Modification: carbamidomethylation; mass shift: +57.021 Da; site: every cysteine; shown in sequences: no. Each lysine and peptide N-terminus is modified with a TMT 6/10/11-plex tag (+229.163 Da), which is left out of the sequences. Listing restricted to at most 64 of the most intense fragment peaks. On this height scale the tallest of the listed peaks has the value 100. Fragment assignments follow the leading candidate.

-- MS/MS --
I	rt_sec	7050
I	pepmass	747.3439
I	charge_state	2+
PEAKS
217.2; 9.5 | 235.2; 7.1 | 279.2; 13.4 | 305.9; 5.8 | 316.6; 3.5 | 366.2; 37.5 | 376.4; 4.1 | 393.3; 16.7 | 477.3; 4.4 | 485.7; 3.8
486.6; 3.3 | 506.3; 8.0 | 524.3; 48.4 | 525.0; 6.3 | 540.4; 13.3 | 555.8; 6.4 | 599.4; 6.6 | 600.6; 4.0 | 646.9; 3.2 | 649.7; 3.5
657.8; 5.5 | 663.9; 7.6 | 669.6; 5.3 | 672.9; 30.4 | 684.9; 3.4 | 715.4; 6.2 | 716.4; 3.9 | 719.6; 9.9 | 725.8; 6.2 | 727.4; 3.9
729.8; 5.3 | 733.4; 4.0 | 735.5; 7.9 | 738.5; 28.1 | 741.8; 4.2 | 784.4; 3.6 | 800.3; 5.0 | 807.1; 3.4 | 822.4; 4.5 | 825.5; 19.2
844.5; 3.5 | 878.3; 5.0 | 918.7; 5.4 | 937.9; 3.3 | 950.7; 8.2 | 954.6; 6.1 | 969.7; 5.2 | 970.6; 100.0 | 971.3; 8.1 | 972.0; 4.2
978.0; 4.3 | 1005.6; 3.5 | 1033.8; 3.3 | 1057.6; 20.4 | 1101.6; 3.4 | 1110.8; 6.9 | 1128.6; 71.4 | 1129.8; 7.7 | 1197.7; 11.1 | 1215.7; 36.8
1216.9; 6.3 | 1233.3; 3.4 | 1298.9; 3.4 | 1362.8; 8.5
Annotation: 279.2 y2, 366.2 y3, 393.3 b1, 506.3 y5-H2O, 524.3 y5, 540.4 b2, 738.5 precursor-H2O 2+, 784.4 b4, 825.5 y7, 954.6 y8, 970.6 b5, 1057.6 b6, 1101.6 y9, 1128.6 b7, 1129.8 b7 M+1, 1197.7 b8-H2O, 1215.7 b8, 1362.8 b9
Putative peptide: YFEN[+0.9840]WSASM[+15.9949]I, probability 99%
Monoisotopic mass: 1492.6747 Da
Error: -1.0 ppm
Matched intensity: 63%
Cleavages seen: 9 of 9
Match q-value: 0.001

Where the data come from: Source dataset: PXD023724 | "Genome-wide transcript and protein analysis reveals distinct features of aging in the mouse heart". The analysed material came from Mus musculus. Experimental condition: strain: Diversity Outbred; material: heart; mixed in run: 10 mice of ages 6, 12 and 18 months, both sexes. Proteolysis was carried out with trypsin. Instrument and fragmentation method: Orbitrap Fusion, CID. Fragments were measured at unit resolution, so match them within 0.5 m/z.